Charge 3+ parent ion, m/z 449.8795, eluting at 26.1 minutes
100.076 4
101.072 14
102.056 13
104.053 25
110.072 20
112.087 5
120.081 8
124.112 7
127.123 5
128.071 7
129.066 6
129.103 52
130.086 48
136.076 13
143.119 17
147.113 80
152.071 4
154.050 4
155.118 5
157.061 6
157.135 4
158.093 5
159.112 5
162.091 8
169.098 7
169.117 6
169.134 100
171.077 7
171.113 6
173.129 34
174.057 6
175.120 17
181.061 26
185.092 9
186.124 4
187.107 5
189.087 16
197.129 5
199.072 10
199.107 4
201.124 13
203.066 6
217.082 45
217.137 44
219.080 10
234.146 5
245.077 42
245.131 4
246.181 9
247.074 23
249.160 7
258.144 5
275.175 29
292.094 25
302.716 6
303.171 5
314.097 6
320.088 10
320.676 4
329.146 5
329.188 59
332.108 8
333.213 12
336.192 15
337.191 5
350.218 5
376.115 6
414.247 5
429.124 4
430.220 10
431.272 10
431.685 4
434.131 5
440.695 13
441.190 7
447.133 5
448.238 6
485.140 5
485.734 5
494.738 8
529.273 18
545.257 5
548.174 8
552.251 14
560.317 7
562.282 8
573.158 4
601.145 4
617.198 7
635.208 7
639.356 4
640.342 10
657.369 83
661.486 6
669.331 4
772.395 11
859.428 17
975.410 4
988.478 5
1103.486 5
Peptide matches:
1. LMDESDPERQK (99%)
Modified residues: none
Molecular formula: C54H90N16O22S
Precursor mass error: +2.3 ppm
Intensity explained: 44%
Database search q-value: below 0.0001
Source protein: PAT complex subunit CCDC47 (ccdc-47, Q23382)
Protein's organism: Caenorhabditis elegans
Observed mass: 1346.617 Da
Residues the ladder does not order: L1-M2
Peak assignments: immonium Q = 101.072; immonium E = 102.056; immonium M = 104.053; immonium R-17 = 112.087; y1-18 = 129.103; y1-17 = 130.086; y1 = 147.113; a2 = 217.137; b2 = 245.131; y2-17 = 258.144; y2 = 275.175; internal DES-18 = 314.097; y5-17^2 = 320.676; y5^2 = 329.188; internal DES = 332.108; internal MDE = 376.115; y3-17 = 414.247; y7^2 = 430.220; y3 = 431.272; internal DESD = 447.133; y8-18^2 = 485.734; y8^2 = 494.738; y9^2 = 552.251; y4 = 560.317; y5-18 = 639.356; y5-17 = 640.342; y5 = 657.369; y6 = 772.395; y7 = 859.428; y8 = 988.478; y9 = 1103.486

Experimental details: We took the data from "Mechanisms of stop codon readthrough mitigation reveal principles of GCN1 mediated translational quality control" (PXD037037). Organisms in this study: Caenorhabditis elegans and Homo sapiens. Proteins were digested with trypsin. Measured on Q Exactive HF (HCD).